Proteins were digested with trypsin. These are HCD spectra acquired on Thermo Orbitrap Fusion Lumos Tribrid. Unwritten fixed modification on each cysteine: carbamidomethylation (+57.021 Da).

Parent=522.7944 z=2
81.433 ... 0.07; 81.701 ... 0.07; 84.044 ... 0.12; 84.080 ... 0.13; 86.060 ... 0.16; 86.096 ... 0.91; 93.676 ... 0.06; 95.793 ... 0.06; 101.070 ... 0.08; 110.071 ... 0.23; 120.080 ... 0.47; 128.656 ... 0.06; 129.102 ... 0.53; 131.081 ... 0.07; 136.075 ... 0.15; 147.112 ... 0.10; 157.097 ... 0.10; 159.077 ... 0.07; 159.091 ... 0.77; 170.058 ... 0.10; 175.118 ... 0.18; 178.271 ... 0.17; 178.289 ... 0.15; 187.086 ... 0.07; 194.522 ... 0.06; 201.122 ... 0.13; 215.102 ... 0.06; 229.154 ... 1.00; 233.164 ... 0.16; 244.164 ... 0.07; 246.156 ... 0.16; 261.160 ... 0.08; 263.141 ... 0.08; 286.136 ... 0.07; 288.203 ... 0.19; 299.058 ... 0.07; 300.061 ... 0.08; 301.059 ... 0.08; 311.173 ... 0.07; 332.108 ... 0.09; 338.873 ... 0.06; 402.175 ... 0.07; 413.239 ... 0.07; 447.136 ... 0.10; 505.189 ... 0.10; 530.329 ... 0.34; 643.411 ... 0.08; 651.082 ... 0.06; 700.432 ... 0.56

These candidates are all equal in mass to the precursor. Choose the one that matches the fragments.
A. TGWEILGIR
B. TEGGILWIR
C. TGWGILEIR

C, peptide TGWGILEIR.

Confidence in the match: 0.99
Peak assignments: 84.04: immonium E-H2O, 86.10: immonium L/I, 131.08: a2, 159.08: b2, 159.09: immonium W, 175.12: y1, 288.20: y2, 402.18: b4, 413.24: int GILE, 530.33: y4, 643.41: y5, 700.43: y6